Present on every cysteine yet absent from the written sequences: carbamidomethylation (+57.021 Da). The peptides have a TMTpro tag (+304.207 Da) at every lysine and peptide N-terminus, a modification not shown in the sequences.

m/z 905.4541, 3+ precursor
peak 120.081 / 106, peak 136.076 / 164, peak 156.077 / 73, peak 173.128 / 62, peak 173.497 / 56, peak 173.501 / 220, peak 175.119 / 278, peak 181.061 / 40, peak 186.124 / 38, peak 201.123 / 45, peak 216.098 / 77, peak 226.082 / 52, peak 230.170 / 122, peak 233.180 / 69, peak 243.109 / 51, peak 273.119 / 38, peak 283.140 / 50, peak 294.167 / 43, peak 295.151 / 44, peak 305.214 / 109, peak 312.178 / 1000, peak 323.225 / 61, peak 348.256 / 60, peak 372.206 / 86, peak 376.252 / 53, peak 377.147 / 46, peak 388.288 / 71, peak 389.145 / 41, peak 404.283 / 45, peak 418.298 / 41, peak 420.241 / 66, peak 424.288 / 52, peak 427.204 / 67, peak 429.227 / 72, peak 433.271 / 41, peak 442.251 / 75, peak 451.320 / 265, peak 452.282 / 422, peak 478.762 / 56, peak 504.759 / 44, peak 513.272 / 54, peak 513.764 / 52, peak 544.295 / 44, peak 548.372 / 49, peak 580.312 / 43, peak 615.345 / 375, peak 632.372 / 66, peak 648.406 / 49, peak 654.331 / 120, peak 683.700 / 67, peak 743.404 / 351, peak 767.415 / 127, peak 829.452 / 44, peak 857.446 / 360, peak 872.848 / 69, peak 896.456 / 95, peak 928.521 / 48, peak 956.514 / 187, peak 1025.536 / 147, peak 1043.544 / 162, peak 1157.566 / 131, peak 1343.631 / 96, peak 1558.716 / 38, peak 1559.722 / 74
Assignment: FYQNVSISQGEGGFEINLDHR
Assignment confidence: 99%
Modified residues: only the fixed ones | Calculated mass: 2713.3421 Da | Mass error: -0.6 ppm | Explained intensity: 67% | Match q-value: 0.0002 | Precursor neutral mass: 2713.340 Da | Residues the ladder does not order: S8-Q9, G10-E11, G12-F14, N17-L18
Matched peaks:
m/z 120.081: immonium F
m/z 136.076: immonium Y
m/z 173.128: int SI-CO
m/z 175.119: y1
m/z 201.123: int SI
m/z 216.098: int SQ
m/z 243.109: int QN
m/z 273.119: int SQG
m/z 294.167: y2-H2O
m/z 295.151: y2-NH3
m/z 305.214: cleaved tag
m/z 312.178: y2
m/z 424.288: a1
m/z 427.204: y3
m/z 452.282: b1
m/z 615.345: b2
m/z 654.331: y5
m/z 743.404: b3
m/z 767.415: y6
m/z 829.452: a4
m/z 857.446: b4
m/z 896.456: y7
m/z 928.521: a5
m/z 956.514: b5
m/z 1025.536: b6-H2O
m/z 1043.544: b6
m/z 1157.566: y10
m/z 1343.631: y12
m/z 1558.716: y14

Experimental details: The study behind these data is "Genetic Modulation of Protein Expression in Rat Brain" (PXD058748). The sample material stems from Rattus norvegicus. Digestion enzyme: trypsin. Acquisition: HCD on Orbitrap Fusion.